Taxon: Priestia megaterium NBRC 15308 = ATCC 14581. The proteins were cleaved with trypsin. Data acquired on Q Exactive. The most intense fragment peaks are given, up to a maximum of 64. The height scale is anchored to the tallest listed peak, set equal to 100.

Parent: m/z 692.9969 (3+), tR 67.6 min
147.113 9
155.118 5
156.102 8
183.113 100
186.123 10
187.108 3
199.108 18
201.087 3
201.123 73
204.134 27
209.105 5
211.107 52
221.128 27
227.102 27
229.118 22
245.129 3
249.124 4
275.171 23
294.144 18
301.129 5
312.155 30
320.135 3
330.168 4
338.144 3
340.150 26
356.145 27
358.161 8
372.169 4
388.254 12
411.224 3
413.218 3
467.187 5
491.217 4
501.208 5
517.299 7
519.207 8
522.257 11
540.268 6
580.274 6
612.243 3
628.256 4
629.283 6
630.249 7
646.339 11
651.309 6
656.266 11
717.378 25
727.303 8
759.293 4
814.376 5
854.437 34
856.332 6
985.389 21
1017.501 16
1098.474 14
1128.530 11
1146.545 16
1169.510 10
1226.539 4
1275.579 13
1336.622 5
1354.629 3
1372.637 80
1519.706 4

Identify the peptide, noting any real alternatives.
EVEVTFPEEYHAEELAGK
ID confidence: 0.99

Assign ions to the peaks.
147.113	y1
204.134	y2
275.171	y3
388.254	y4
517.299	y5
646.339	y6
717.378	y7
854.437	y8
1017.501	y9
1146.545	y10
1275.579	y11
1372.637	y12
1519.706	y13
229.118	b2
358.161	b3
186.123	y2-H2O
187.108	y2-NH3
1128.530	y10-H2O
1354.629	y12-H2O
211.107	b2-H2O
340.150	b3-H2O
540.268	b5-H2O
201.123	a2
330.168	a3
199.108	int(PE-CO)
201.087	int(AE)
209.105	int(HA)
221.128	int(TF-CO)
227.102	int(PE)
245.129	int(FP)
249.124	int(TF)
301.129	int(YH)
320.135	int(HAE-H2O)
338.144	int(HAE)
356.145	int(PEE)
372.169	int(YHA)
467.187	int(HAEE)
501.208	int(EYHA)
519.207	int(PEEY)
656.266	int(PEEYH)
727.303	int(PEEYHA)

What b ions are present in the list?
b2 and b3.

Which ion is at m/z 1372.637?
m/z 1372.637 = y12; the last 12 residues (PEEYHAEELAGK), charge 1+.

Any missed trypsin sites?
No site was missed.

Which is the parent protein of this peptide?
Trigger factor (tig, A0A0B6AMQ8), residues 214 to 231.